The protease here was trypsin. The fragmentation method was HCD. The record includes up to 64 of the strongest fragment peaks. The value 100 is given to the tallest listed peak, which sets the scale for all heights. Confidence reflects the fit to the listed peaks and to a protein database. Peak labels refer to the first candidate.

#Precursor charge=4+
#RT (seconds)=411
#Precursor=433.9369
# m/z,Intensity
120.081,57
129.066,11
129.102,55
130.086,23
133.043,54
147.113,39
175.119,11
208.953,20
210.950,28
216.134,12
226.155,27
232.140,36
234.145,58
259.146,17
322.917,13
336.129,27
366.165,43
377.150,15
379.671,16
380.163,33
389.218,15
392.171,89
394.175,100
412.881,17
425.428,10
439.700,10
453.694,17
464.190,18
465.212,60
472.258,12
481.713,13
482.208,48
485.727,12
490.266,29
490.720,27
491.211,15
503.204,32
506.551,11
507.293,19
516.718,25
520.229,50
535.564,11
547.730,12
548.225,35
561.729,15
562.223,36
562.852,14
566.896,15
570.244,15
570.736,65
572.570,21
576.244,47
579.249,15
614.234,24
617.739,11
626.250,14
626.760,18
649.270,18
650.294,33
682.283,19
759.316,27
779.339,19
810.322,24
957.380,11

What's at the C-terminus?
It is lysine (K).

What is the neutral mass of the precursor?
It comes to 1731.718 Da, via (m/z − 1.00728) × 4.

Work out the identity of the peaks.
147.113 [y1]; 234.145 [y2]; 394.175 [y3]; 465.212 [y4]; 377.150 [y6²⁺]; 810.322 [y7]; 547.730 [y9²⁺]; 576.244 [y10²⁺]; 626.760 [y11²⁺]; 759.316 [y13²⁺]; 506.551 [y13³⁺]; 535.564 [y14³⁺]; 490.720 [b9²⁺]; 570.736 [b10²⁺]; 129.102 [y1-H2O]; 130.086 [y1-NH3]; 216.134 [y2-H2O]; 682.283 [y12-NH3²⁺]; 336.129 [b3-NH3]; 464.190 [b4-NH3]; 379.671 [b7-H2O²⁺]; 380.163 [b7-NH3²⁺]; 453.694 [b8-NH3²⁺]; 481.713 [b9-H2O²⁺]; 482.208 [b9-NH3²⁺]; 561.729 [b10-H2O²⁺]; 562.223 [b10-NH3²⁺]; 626.250 [b11-NH3²⁺]; 120.081 [imm(F)]; 133.043 [imm(C(cam))]

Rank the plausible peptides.
QSHQTGHFGC(cam)QAC(cam)SK, 0.99

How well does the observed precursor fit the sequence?
The m/z calculates to 433.9374, so the error is -1.2 ppm.

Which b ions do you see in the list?
b9 and b10.